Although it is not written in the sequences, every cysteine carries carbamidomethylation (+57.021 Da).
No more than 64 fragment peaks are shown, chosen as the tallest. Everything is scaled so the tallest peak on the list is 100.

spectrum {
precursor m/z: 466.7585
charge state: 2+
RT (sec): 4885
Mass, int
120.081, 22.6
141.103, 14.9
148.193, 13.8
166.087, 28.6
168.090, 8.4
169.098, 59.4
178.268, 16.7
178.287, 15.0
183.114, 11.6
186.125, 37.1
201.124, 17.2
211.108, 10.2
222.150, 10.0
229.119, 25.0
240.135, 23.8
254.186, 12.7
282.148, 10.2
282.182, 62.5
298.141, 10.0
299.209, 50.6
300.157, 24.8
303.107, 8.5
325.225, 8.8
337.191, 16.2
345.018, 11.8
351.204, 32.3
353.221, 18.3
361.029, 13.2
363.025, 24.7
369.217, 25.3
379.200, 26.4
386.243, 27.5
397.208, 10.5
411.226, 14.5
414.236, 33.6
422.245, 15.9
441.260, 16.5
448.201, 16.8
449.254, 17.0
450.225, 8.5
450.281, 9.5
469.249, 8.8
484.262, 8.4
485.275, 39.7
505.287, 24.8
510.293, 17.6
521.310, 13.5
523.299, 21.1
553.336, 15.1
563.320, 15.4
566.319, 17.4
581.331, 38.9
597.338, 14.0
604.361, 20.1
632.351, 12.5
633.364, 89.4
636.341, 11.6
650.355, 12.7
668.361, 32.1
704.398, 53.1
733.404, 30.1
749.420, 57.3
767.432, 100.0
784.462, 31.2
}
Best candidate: EVAPALSVF
Match confidence: 0.99
Could also be: none
PTMs: none
Monoisotopic mass: 931.5015 Da
Error: +1.0 ppm
Intensity explained: 61%
Backbone bonds with an ion: 7 of 8
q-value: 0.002
Annotation:
imm F 120.081
internal-AP-CO 141.103
y1 166.087
internal-AP 169.098
a2 201.124
b2-H2O 211.108
b2 229.119
internal-APA 240.135
b3-H2O 282.148
internal-PAL 282.182
b3 300.157
internal-APAL 353.221
a4 369.217
b4-H2O 379.200
b4 397.208
c4 414.236
z4 449.254
c5-H 484.262
c5 485.275
a6 553.336
b6-H2O 563.320
b6 581.331
y6 633.364
b7-H2O 650.355
b7 668.361
y7 704.398
b8-H2O 749.420
b8 767.432
c8 784.462

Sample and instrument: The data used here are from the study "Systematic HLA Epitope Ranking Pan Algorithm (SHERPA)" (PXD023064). The sample originates from Homo sapiens. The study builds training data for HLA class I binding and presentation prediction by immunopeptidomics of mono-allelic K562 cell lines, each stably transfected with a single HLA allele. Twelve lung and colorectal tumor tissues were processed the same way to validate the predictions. Peptides analyzed as is, no protease digest. Fragmentation was carried out by EThcD, with Orbitrap Fusion Lumos as the instrument.